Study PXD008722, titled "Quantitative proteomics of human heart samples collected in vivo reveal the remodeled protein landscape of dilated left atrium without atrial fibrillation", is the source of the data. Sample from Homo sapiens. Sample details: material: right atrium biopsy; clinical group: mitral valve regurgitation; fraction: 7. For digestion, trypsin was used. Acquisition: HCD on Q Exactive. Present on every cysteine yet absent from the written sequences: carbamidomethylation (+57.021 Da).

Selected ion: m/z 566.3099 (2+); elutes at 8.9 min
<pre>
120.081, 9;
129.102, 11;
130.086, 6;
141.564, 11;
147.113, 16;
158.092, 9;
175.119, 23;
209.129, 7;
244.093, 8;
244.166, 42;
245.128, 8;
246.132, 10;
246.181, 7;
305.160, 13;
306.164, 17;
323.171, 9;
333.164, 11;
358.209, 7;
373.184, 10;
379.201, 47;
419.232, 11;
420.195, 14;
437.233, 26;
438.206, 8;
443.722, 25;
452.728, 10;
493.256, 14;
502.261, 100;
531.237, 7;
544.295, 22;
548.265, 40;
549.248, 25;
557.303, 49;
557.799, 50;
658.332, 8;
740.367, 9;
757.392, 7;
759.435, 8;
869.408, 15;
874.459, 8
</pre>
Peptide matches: {"TRDRLDEVK": 0.99}
Modified residues: none
Elemental formula: C46H82N16O17
Theoretical neutral mass: 1130.6044 Da
Error: +0.8 ppm
Matched intensity: 38%
Backbone bonds with an ion: 5 of 8
Observed mass: 1130.605 Da
What each peak is: y1-H2O (129.10), y1-NH3 (130.09), y1 (147.11), y2 (246.18), b3 (373.18), b6++ (379.20), b7++ (443.72), b8++ (493.26), prec-H2O++ (557.30), prec-NH3++ (557.80), b6-NH3 (740.37), b6 (757.39), y6 (759.44), b7-NH3 (869.41), y7 (874.46)